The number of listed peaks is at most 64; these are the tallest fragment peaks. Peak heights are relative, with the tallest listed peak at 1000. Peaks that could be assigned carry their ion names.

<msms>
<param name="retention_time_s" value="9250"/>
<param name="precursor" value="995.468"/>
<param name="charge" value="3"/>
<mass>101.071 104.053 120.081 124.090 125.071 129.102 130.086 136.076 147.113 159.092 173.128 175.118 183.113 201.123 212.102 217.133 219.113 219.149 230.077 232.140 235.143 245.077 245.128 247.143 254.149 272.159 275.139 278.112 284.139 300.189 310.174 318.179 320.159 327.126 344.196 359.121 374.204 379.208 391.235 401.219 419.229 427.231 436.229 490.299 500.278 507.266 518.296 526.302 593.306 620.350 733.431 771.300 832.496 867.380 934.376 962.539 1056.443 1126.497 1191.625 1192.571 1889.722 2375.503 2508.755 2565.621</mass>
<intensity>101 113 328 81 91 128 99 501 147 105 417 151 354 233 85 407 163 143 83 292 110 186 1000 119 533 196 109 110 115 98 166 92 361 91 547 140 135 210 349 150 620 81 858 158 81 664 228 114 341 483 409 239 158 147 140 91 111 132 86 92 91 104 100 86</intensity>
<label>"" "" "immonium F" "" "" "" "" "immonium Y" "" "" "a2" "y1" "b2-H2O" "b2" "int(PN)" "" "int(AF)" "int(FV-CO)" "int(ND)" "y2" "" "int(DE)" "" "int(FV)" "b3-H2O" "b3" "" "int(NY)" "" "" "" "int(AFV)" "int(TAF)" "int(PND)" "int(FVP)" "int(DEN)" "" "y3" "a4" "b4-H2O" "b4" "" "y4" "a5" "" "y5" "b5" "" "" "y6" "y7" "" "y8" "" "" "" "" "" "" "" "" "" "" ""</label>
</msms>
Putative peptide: VTAFVPNDGC[Carbamidomethyl]LNYVDENDEVLLAGFGR, 0.90
Mods: carbamidomethylation on C10; Chemical formula: C131H198N34O44S; Intensity explained: 65%; Cleavages seen: 12 of 26; Precursor neutral mass: 2983.382 Da

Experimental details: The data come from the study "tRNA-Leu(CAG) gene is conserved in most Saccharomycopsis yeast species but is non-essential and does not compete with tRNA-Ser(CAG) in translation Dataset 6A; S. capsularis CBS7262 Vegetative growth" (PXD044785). The sample was sourced from Saccharomycopsis capsularis. Peptides were generated by digestion with trypsin. Run on Q Exactive, fragmented with HCD.